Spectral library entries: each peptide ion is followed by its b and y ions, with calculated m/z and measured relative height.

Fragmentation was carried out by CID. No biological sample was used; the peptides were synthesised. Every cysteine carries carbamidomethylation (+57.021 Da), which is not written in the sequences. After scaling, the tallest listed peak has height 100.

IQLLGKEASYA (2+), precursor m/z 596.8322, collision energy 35
242.150 = 32.0 b2+
253.118 = 13.0 y2+
327.221 = 3.0 b6++
340.150 = 7.0 y3+
355.234 = 36.0 b3+
391.742 = 2.0 b7++
411.187 = 4.0 y4+
419.719 = 2.0 y8++
427.261 = 3.0 b8++
468.318 = 34.0 b4+
470.777 = 4.0 b9++
476.261 = 7.0 y9++
525.340 = 19.0 b5+
540.230 = 20.0 y5+
552.308 = 100.0 b10++
653.434 = 6.0 b6+
668.325 = 8.0 y6+
725.346 = 60.0 y7+
782.477 = 6.0 b7+
838.430 = 40.0 y8+
853.514 = 20.0 b8+
940.546 = 38.0 b9+
951.515 = 64.0 y9+
1079.573 = 2.0 y10+
1103.609 = 2.0 b10+

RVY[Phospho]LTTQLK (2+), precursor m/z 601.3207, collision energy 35
245.155 = 12.0 y4++
256.177 = 5.0 b2+
260.197 = 40.0 y2+
352.221 = 5.0 y6++
357.173 = 17.0 b5++
388.255 = 20.0 y3+
407.697 = 11.0 b6++
473.736 = 45.0 y7++
489.303 = 48.0 y4+
499.206 = 28.0 b3+
523.270 = 33.0 y8++
528.268 = 30.0 b8++
590.351 = 92.0 y5+
612.291 = 36.0 b4+
703.435 = 13.0 y6+
713.338 = 51.0 b5+
814.386 = 25.0 b6+
942.444 = 92.0 b7+
946.465 = 11.0 y7+
1045.533 = 52.0 y8+
1055.529 = 100.0 b8+

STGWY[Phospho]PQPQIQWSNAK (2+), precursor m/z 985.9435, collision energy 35
419.225 = 4.0 y4+
432.188 = 2.0 b4+
605.304 = 8.0 y5+
648.838 = 2.0 y11++
675.217 = 30.0 b5+
733.363 = 15.0 y6+
770.353 = 10.0 y12++
846.447 = 6.0 y7+
863.393 = 5.0 y13++
891.904 = 13.0 y14++
900.329 = 20.0 b7+
942.427 = 3.0 y15++
1071.558 = 42.0 y9+
1125.440 = 3.0 b9+
1199.617 = 2.0 y10+
1238.524 = 13.0 b10+
1296.670 = 100.0 y11+
1366.583 = 7.0 b11+
1539.699 = 8.0 y12+
1552.662 = 5.0 b12+
1639.694 = 1.0 b13+
1824.774 = 1.0 b15+

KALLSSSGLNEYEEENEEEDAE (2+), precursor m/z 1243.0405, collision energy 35
426.307 = 15.0 b4+
463.167 = 5.0 y4+
513.340 = 9.0 b5+
550.801 = 1.0 b11++
592.210 = 9.0 y5+
600.372 = 11.0 b6+
632.333 = 2.0 b12++
687.404 = 12.0 b7+
696.854 = 4.0 b13++
721.252 = 8.0 y6+
744.425 = 11.0 b8+
761.375 = 2.0 b14++
825.896 = 2.0 b15++
835.295 = 20.0 y7+
857.509 = 63.0 b9+
882.918 = 4.0 b16++
947.439 = 29.0 b17++
964.338 = 19.0 y8+
971.552 = 36.0 b10+
1011.961 = 14.0 b18++
1076.482 = 36.0 b19++
1093.380 = 34.0 y9+
1100.595 = 83.0 b11+
1133.995 = 74.0 b20++
1169.514 = 100.0 b21++
1222.423 = 34.0 y10+
1263.658 = 71.0 b12+
1385.486 = 38.0 y11+
1392.701 = 96.0 b13+
1514.529 = 13.0 y12+
1521.743 = 62.0 b14+
1628.572 = 26.0 y13+
1650.786 = 75.0 b15+
1741.656 = 4.0 y14+
1764.829 = 29.0 b16+
1798.677 = 14.0 y15+
1885.709 = 9.0 y16+
1893.871 = 38.0 b17+
1972.741 = 12.0 y17+

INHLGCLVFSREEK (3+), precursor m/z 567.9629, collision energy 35
183.100 = 1.0 b3++
228.134 = 5.0 b2+
239.642 = 2.0 b4++
276.155 = 13.0 y2+
348.168 = 5.0 b6++
365.193 = 12.0 b3+
398.203 = 6.0 y6++
405.198 = 2.0 y3+
447.738 = 3.0 y7++
454.245 = 2.0 b8++
478.277 = 8.0 b4+
504.280 = 3.0 y8++
535.299 = 3.0 b5+
561.299 = 2.0 y4+
584.295 = 1.0 y9++
612.806 = 50.0 y10++
648.331 = 5.0 y5+
649.345 = 5.0 b11++
669.348 = 52.0 y11++
695.329 = 3.0 b6+
713.867 = 47.0 b12++
737.877 = 100.0 y12++
778.388 = 19.0 b13++
794.899 = 10.0 y13++
795.400 = 28.0 y6+
808.413 = 5.0 b7+
894.468 = 3.0 y7+
907.482 = 3.0 b8+

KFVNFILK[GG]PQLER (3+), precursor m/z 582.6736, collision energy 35
175.119 = 4.0 y1+
209.126 = 1.0 y3++
245.145 = 1.0 b4++
273.156 = 2.0 y4++
276.171 = 3.0 b2+
304.162 = 2.0 y2+
321.682 = 25.0 y5++
375.239 = 7.0 b3+
417.246 = 8.0 y3+
442.751 = 21.0 y6++
489.282 = 7.0 b4+
499.293 = 20.0 y7++
545.304 = 35.0 y4+
552.832 = 46.0 b8++
555.835 = 15.0 y8++
601.358 = 3.0 b9++
629.369 = 7.0 y9++
636.350 = 11.0 b5+
642.357 = 100.0 y5+
686.391 = 10.0 y10++
721.930 = 8.0 b11++
735.925 = 8.0 y11++
749.434 = 21.0 b6+
786.451 = 6.0 b12++
809.459 = 18.0 y12++
862.519 = 21.0 b7+
884.495 = 7.0 y6+
997.579 = 4.0 y7+
1104.656 = 6.0 b8+

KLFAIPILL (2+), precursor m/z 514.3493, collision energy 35
242.186 = 1.0 b2+
245.186 = 12.0 y2+
389.255 = 2.0 b3+
392.260 = 3.0 b7++
448.802 = 47.0 b8++
455.323 = 100.0 y4+
460.292 = 7.0 b4+
568.407 = 6.0 y5+
573.376 = 98.0 b5+
639.444 = 2.0 y6+
783.513 = 32.0 b7+
896.597 = 38.0 b8+

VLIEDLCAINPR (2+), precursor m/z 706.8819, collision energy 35
213.160 = 3.0 b2+
272.172 = 48.0 y2+
326.244 = 4.0 b3+
386.215 = 100.0 y3+
455.286 = 4.0 b4+
499.299 = 20.0 y4+
544.264 = 1.0 y9++
570.313 = 33.0 b5+
600.806 = 27.0 y10++
657.348 = 3.0 y11++
683.397 = 18.0 b6+
730.366 = 42.0 y6+
843.428 = 24.0 b7+
914.465 = 28.0 b8+
958.477 = 24.0 y8+
1027.549 = 99.0 b9+
1087.520 = 26.0 y9+
1141.592 = 64.0 b10+
1200.604 = 13.0 y10+
1238.645 = 1.0 b11+

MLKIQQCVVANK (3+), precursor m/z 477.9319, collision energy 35
245.132 = 8.0 b2+
261.156 = 1.0 y2+
332.193 = 7.0 y3+
345.684 = 2.0 y6++
371.718 = 5.0 b6++
373.227 = 2.0 b3+
409.713 = 4.0 y7++
431.261 = 23.0 y4+
451.733 = 10.0 b7++
486.311 = 2.0 b4+
501.267 = 4.0 b8++
530.330 = 17.0 y5+
550.801 = 3.0 b9++
586.320 = 9.0 b10++
594.332 = 100.0 y10++
614.369 = 4.0 b5+
643.341 = 2.0 b11++
650.874 = 91.0 y11++
690.360 = 9.0 y6+
742.428 = 2.0 b6+
818.419 = 1.0 y7+

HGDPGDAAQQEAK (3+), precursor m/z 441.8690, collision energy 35
147.113 = 8.0 y1+
218.150 = 11.0 y2+
232.598 = 2.0 b5++
238.129 = 2.0 y4++
290.112 = 10.0 b6++
302.158 = 21.0 y5++
310.115 = 6.0 b3+
325.630 = 49.0 b7++
337.677 = 21.0 y6++
347.193 = 11.0 y3+
361.149 = 95.0 b8++
373.196 = 25.0 y7++
407.167 = 2.0 b4+
425.178 = 13.0 b9++
430.709 = 26.0 y8++
459.220 = 1.0 y9++
464.189 = 9.0 b5+
475.251 = 45.0 y4+
489.207 = 14.0 b10++
507.746 = 3.0 y10++
553.729 = 16.0 b11++
579.216 = 49.0 b6+
589.247 = 66.0 b12++
603.310 = 100.0 y5+
650.253 = 51.0 b7+
674.347 = 38.0 y6+
721.290 = 9.0 b8+
745.384 = 5.0 y7+
849.349 = 2.0 b9+

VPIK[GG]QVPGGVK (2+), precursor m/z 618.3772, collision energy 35
197.128 = 1.0 b2+
310.213 = 1.0 b3+
360.224 = 2.0 y4+
457.277 = 35.0 y5+
463.775 = 6.0 y8++
495.790 = 1.0 b9++
520.317 = 13.0 y9++
552.350 = 9.0 b4+
556.345 = 9.0 y6+
568.843 = 100.0 y10++
680.409 = 8.0 b5+
684.404 = 13.0 y7+
779.477 = 20.0 b6+
926.542 = 15.0 y8+
990.573 = 2.0 b9+
1039.626 = 7.0 y9+
1089.641 = 6.0 b10+